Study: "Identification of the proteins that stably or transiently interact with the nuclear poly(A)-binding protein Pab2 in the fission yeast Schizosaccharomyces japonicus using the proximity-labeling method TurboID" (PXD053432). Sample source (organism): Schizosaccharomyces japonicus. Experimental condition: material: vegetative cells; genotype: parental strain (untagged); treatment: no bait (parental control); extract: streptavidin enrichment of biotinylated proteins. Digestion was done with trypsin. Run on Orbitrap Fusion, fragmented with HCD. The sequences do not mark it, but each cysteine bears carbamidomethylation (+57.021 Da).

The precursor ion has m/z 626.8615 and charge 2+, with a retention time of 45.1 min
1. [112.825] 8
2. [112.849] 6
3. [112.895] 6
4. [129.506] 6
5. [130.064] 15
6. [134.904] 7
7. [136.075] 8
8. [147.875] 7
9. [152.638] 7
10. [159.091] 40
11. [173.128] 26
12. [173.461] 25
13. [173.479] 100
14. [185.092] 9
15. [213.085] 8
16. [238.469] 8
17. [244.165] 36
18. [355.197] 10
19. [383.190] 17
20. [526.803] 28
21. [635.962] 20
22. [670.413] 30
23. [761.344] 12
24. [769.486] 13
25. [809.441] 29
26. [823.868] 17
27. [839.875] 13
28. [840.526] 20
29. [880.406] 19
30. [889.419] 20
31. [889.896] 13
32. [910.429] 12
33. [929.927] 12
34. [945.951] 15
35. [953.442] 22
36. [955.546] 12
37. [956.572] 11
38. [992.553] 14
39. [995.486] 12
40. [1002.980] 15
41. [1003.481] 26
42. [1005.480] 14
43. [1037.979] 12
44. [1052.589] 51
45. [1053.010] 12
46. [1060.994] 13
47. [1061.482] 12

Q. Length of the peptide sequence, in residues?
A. It contains 12 residues.

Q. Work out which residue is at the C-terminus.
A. Lysine, K.

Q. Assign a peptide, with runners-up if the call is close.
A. SLPDAVVVLDPK
Conf.: 99%

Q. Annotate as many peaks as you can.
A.
y2 244.165
y6 670.413
y7 769.486
y8 840.526
y9 955.546
y10 1052.589
y10(2+) 526.803
a2 173.128
int PDAV 383.190

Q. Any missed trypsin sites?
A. None were missed.

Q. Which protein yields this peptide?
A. 40S ribosomal protein S3 (rps3, B6K7U2), residues 201 to 212.